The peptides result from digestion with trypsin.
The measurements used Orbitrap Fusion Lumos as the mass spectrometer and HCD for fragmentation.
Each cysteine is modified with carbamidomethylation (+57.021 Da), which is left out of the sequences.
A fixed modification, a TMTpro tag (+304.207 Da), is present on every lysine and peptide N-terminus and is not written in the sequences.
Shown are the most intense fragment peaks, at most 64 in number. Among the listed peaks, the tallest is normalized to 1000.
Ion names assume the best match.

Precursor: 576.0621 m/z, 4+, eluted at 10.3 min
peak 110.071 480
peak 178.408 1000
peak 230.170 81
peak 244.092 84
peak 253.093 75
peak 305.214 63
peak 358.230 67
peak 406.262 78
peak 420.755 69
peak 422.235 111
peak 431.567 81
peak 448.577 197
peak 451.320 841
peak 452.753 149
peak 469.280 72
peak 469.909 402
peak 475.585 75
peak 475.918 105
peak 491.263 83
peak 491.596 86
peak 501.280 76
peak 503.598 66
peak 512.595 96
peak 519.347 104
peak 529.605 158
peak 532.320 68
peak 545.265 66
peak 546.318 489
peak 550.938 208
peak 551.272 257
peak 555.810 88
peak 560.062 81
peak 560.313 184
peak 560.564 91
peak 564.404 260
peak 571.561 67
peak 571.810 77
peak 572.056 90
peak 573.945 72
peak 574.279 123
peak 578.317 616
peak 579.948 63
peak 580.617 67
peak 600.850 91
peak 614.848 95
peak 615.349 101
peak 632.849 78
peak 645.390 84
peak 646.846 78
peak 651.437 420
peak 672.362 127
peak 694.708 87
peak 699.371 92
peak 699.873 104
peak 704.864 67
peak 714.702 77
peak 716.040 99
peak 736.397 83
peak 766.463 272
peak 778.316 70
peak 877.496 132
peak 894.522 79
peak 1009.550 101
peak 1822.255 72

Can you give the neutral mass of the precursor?
With 1.00728 as the proton mass, (m/z − 1.00728) × 4 = 2300.219 Da.

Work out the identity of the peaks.
451.32 -> y_1 +K | 564.40 -> y_2 +L | 651.44 -> y_3 +S | 766.46 -> y_4 +D | 894.52 -> y_5 +Q | 1009.55 -> y_6 +D | 699.37 -> y_10++ | 452.75 -> b_5++ | 501.28 -> b_6++ +P | 578.32 -> b_8++ +PG | 646.85 -> b_9++ +H | 431.57 -> b_9+++ | 469.91 -> b_10+++ +D | 512.60 -> b_11+++ +Q | 550.94 -> b_12+++ +D | 579.95 -> b_13+++ +S | 877.50 -> y_5-NH3 | 560.06 -> p-CH4SO++++ | 571.56 -> p-H2O++++ | 571.81 -> p-NH3++++ | 244.09 -> internal DQ | 253.09 -> internal HD | 110.07 -> H immonium | 305.21 -> whole tag | 551.27 -> b_12+++ iso1 | 560.31 -> p-CH4SO++++ iso1 | 560.56 -> p-CH4SO++++ iso2 | 572.06 -> p-NH3++++ iso1 | 699.87 -> y_10++ iso1

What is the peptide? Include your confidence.
RPM[Oxidation]QAPPGHDQDSLK
Confidence: confident, 99%

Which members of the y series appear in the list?
y1, y2, y3, y4, y5, y6 and y10.